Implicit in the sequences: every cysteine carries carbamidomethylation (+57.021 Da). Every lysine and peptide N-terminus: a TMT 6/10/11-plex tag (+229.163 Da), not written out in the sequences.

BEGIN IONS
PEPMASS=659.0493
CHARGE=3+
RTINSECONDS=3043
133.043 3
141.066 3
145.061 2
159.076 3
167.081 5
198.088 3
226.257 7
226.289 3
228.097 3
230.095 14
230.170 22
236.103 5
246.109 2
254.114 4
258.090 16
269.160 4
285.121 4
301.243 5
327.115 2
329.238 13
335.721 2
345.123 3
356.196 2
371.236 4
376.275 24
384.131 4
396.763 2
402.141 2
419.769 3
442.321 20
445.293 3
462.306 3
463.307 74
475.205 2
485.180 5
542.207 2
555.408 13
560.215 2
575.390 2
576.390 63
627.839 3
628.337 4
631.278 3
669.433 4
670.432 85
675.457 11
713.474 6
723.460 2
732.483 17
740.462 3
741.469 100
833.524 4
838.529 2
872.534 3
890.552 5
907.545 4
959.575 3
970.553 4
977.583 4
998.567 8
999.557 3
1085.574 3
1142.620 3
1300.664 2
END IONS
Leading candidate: VLLDAPCSGTGVISK - high, 99%
Modified residues: only the fixed ones; Formula: C81[13C]8H153N19[15N]2O26S; Precursor error: +1.8 ppm; Intensity explained: 86%; Protein's organism: Homo sapiens; Neutral mass: 1974.126 Da; Order taken from the database: none
Peak labels: 133.043 imm. C(cam); 141.066 internal GT-H2O; 145.061 internal SG; 159.076 internal GT; 228.097 internal SGT-H2O; 230.095 internal PC-CO; 230.170 intact tag; 246.109 internal SGT; 258.090 internal PC; 301.243 a1+; 329.238 b1+; 345.123 internal PCS; 376.275 y1+; 402.141 internal PCSG; 442.321 b2+; 445.293 y2-H2O+; 463.307 y2+; 555.408 b3+; 560.215 internal PCSGTG; 576.390 y3+; 670.432 b4+; 675.457 y4+; 713.474 a5+; 723.460 b5-H2O+; 732.483 y5+; 741.469 b5+; 833.524 y6+; 838.529 b6+; 872.534 y7-H2O+; 890.552 y7+; 959.575 y8-H2O+; 970.553 a7+; 977.583 y8+; 998.567 b7+; 1085.574 b8+; 1142.620 b9+; 1300.664 b11+

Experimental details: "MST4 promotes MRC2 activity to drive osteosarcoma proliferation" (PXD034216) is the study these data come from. The sample under study is from Homo sapiens. Conditions of this sample: strain: SaOS-2; material: osteosarcoma cells; tmt mix: MST4 overexpression and empty vector control, three replicates each. Proteins were digested with trypsin. The fragmentation method was HCD, and the measurements were made on Orbitrap Fusion.